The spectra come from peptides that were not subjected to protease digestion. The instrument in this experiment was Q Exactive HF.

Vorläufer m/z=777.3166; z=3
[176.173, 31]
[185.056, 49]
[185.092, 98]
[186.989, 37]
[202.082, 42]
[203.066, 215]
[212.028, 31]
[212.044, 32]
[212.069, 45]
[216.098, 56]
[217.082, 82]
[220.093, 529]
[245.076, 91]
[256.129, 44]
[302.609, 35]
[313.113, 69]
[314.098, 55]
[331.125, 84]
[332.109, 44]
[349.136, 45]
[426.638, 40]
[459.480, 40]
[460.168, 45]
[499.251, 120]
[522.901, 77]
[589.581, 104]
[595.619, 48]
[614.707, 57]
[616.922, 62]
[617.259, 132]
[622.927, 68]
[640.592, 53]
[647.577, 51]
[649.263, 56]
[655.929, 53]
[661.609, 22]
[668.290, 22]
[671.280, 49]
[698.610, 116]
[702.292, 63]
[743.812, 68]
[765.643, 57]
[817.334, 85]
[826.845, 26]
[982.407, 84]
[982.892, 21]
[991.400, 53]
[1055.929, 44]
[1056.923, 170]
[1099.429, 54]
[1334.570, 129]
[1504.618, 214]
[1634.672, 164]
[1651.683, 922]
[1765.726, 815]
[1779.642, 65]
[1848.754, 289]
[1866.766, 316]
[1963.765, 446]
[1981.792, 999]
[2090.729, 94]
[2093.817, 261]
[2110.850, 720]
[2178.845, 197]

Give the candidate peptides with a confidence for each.
(ac)-AAAKDTHEDHDTSTENTDESN
Certainty: near certain, 99%

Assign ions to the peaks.
ion	m/z
b18	1981.79
b15	1651.68
b16	1765.73
b19	2110.85
y2	220.09
b18-H2O	1963.77
b17	1866.77
b17-H2O	1848.75
b19-NH3	2093.82
y2-NH3	203.07
b14-H2O	1504.62
b15-NH3	1634.67
b11(2+)	617.26
b12	1334.57
b5	499.25
b2	185.09
internal ED	245.08
b15-H2O(2+)	817.33
b18-H2O(2+)	982.41
y3-H2O	331.13
internal DT	217.08
b13-H2O(2+)	702.29
internal NT	216.10
b20(2+)	1099.43
b18(2+)	991.40
internal ENTD	460.17
y3	349.14
b19(2+)	1055.93
y3-NH3	332.11
b3	256.13
y2-H2O	202.08
b18-NH3(2+)	982.89

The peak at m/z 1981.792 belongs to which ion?
m/z 1981.792 is labelled b18, which refers to the first 18 residues (AAAKDTHEDHDTSTENTD), charge 1+.